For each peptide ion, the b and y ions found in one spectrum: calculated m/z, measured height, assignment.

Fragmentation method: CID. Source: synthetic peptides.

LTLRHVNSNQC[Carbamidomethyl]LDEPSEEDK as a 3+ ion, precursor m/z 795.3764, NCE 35
262.1397 6 y2
304.1321 1 y5²⁺
311.1952 1 b5²⁺
328.2231 1 b3
352.6585 1 y6²⁺
360.7294 3 b6²⁺
391.1823 6 y3
417.7509 9 b7²⁺
461.2669 5 b8²⁺
484.3242 10 b4
518.2883 22 b9²⁺
520.2249 4 y4
531.2353 1 y9²⁺
607.2570 7 y5
611.2506 5 y10²⁺
621.3831 13 b5
662.3329 46 b11²⁺
675.2799 5 y11²⁺
704.3098 100 y6
718.8750 50 b12²⁺
720.4515 40 b6
732.3014 6 y12²⁺
776.3884 74 b13²⁺
833.3523 61 y7
834.4944 30 b7
840.9097 86 b14²⁺
882.3730 2 y15²⁺
921.5265 5 b8
932.9521 3 b16²⁺
948.3793 78 y8
950.9025 12 y16²⁺
997.4734 8 b17²⁺
1028.9531 6 y17²⁺
1035.5695 18 b9
1061.4634 61 y9
1061.9948 61 b18²⁺
1085.4951 8 y18²⁺
1136.0189 2 y19²⁺
1163.6279 9 b10
1221.4940 38 y10
1323.6586 1 b11
1349.5526 4 y11
1436.7427 1 b12
1463.5955 1 y12
1550.6276 2 y13
1551.7697 3 b13
1664.6704 1 y14
1680.8123 2 b14
1777.8650 1 b15

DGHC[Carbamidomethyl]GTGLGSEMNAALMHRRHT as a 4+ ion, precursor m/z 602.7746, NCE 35
190.4471 1 y4³⁺
235.5763 1 b4²⁺
279.8135 1 y6³⁺
314.6108 1 b6²⁺
317.5082 1 y7³⁺
353.6964 1 y5²⁺
402.8806 1 y10³⁺
428.1743 3 b9²⁺
471.6903 6 b10²⁺
475.7587 1 y7²⁺
536.2116 10 b11²⁺
546.7958 14 y9²⁺
569.3267 8 y4
594.2946 2 y16³⁺
601.7319 1 b12²⁺
603.8173 31 y10²⁺
613.9239 1 b18³⁺
628.2144 10 b6
658.7534 3 b13²⁺
665.9576 1 b19³⁺
669.3375 82 y11²⁺
685.2358 30 b7
694.2719 5 b14²⁺
700.3279 6 y19³⁺
706.3856 3 y5
717.9913 2 b20³⁺
729.7905 5 b15²⁺
733.8588 41 y12²⁺
763.6776 13 b21³⁺
786.3325 2 b16²⁺
798.3199 55 b8
805.8856 100 y14²⁺
837.4260 2 y6
851.8527 1 b17²⁺
855.3414 15 b9
862.4276 5 y15²⁺
890.9383 4 y16²⁺
920.3822 1 b18²⁺
941.4622 1 y17²⁺
942.3734 3 b10
950.5101 1 y7
998.4327 1 b19²⁺
1021.5472 1 y8
1071.4160 4 b11
1076.4833 1 b20²⁺
1092.5844 1 y9
1118.5177 1 y20²⁺
1202.4565 1 b12
1206.6273 1 y10
1316.4994 1 b13
1337.6677 1 y11
1466.7103 1 y12

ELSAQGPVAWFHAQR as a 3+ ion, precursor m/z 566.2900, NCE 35
175.1190 1 y1
243.1339 3 b2
256.1404 1 y4²⁺
303.1775 1 y2
329.6746 3 y5²⁺
330.1660 3 b3
374.2146 1 y3
401.2031 2 b4
422.7143 3 y6²⁺
458.2328 7 y7²⁺
507.7670 1 y8²⁺
511.2736 32 y4
529.2617 3 b5
556.2934 24 y9²⁺
584.8041 100 y10²⁺
648.8334 46 y11²⁺
658.3420 2 y5
662.3276 1 b12²⁺
683.3359 1 b7
684.3520 11 y12²⁺
697.8462 3 b13²⁺
727.8680 41 y13²⁺
782.4043 1 b8
784.4100 1 y14²⁺
844.4213 1 y6
853.4414 1 b9
915.4584 1 y7
1014.5268 1 y8
1039.5208 1 b10
1111.5796 1 y9

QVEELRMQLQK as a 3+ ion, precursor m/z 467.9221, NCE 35
138.0893 1 y2²⁺
147.1128 3 y1
194.6314 1 y3²⁺
228.1343 3 b2
275.1714 2 y2
324.1809 1 y5²⁺
357.1768 1 b3
378.2060 1 b6²⁺
388.2554 6 y3
402.2314 52 y6²⁺
443.7262 2 b7²⁺
458.7735 100 y7²⁺
486.2195 4 b4
516.3140 3 y4
523.2948 60 y8²⁺
587.8161 76 y9²⁺
599.3035 1 b5
628.3268 6 b10²⁺
637.3503 5 y10²⁺
647.3545 5 y5
755.4046 1 b6
803.4556 1 y6
886.4451 1 b7
1014.5037 1 b8
1127.5878 1 b9

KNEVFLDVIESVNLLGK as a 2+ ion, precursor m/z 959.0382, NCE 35
317.2183 13 y3
372.1878 7 b3
430.2478 10 y8²⁺
430.3024 10 y4
471.2562 18 b4
473.2556 4 b8²⁺
536.3240 1 y10²⁺
544.3453 28 y5
594.3190 2 b10²⁺
618.3246 17 b5
637.8350 2 b11²⁺
643.4138 13 y6
650.3796 1 y12²⁺
687.3692 5 b12²⁺
723.9138 4 y13²⁺
730.4457 58 y7
731.4086 60 b6
744.3907 4 b13²⁺
773.4480 2 y14²⁺
800.9327 17 b14²⁺
846.4356 53 b7
857.4747 2 b15²⁺
859.4883 73 y8
894.9907 3 y16²⁺
945.5040 37 b8
972.5724 72 y9
1058.5880 43 b9
1071.6409 82 y10
1186.6677 98 y11
1187.6306 100 b10
1274.6627 8 b11
1299.7518 64 y12
1373.7311 16 b12
1446.8203 86 y13
1487.7740 8 b13
1545.8887 19 y14
1600.8582 17 b14
1674.9313 12 y15
1713.9421 21 b15
1770.9636 4 b16
1788.9742 13 y16

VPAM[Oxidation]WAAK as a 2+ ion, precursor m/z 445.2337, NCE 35
147.1128 1 y1
197.1284 2 b2
218.1499 1 y2
268.1656 1 b3
289.1870 1 y3
311.6545 1 y5²⁺
347.1731 1 y6²⁺
395.6995 100 y7²⁺
415.2010 1 b4
475.2664 1 y4
601.2803 1 b5
622.3018 1 y5
672.3174 1 b6
693.3389 13 y6
743.3545 2 b7
790.3916 9 y7

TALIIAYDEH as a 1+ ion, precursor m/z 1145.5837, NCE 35
399.2602 17 b4
400.1463 17 y3
512.3442 19 b5
563.2096 64 y4
583.3813 29 b6
634.2467 100 y5
746.4447 32 b7
747.3308 68 y6
860.4149 29 y7
861.4716 35 b8
973.4989 33 y8
990.5142 44 b9
1044.5360 2 y9